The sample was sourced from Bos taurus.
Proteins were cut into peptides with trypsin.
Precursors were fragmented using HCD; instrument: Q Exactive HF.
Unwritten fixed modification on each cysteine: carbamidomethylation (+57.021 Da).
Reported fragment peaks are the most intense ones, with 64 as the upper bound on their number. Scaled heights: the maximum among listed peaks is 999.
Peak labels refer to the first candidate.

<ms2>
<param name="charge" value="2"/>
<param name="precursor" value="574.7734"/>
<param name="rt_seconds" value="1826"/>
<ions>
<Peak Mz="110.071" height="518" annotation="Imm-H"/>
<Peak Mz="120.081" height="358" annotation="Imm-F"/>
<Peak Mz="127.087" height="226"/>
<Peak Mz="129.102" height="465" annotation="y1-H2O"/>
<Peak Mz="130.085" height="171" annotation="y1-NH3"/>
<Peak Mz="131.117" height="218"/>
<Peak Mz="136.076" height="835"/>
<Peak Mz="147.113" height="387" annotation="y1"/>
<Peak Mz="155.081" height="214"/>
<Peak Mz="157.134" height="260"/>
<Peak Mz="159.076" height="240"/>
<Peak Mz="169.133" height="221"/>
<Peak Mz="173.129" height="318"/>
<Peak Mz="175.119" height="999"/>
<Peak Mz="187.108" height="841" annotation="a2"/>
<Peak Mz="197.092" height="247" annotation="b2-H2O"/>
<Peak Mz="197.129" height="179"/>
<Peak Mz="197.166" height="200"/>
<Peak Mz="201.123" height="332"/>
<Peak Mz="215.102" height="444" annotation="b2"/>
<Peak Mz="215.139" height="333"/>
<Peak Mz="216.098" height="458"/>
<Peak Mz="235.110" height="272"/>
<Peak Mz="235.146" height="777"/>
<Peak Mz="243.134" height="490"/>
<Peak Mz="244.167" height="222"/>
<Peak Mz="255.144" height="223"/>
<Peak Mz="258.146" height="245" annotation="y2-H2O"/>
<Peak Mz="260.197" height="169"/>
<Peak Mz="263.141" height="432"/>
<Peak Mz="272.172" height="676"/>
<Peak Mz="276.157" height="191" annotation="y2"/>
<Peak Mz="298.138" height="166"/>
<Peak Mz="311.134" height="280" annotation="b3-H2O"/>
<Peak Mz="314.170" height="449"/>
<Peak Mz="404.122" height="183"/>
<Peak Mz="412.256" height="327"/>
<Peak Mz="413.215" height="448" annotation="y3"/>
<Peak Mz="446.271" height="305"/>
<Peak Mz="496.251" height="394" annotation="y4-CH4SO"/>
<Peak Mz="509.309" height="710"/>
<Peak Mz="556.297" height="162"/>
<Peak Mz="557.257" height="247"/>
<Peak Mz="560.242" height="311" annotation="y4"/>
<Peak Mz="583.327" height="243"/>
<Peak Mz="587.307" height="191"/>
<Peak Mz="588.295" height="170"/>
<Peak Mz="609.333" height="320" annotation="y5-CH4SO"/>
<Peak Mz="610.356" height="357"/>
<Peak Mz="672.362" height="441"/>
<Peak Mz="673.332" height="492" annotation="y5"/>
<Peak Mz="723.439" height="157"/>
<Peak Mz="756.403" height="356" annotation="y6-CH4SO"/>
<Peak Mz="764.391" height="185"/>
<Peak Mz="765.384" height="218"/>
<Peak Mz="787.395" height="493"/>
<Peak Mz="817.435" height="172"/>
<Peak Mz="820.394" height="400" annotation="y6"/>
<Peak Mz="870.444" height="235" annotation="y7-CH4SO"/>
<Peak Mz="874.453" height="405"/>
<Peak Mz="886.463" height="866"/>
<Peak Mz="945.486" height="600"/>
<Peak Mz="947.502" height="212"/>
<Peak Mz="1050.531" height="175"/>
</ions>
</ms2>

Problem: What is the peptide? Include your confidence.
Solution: (ac)-ATNFLM(ox)HEK
How sure: high
Probably mixed in: LEAIITPPPAK/2 at m/z 575.34, with 243.134 b2, 314.170 b3, 412.256 y4, 509.309 y5, 610.356 y6, 723.439 y7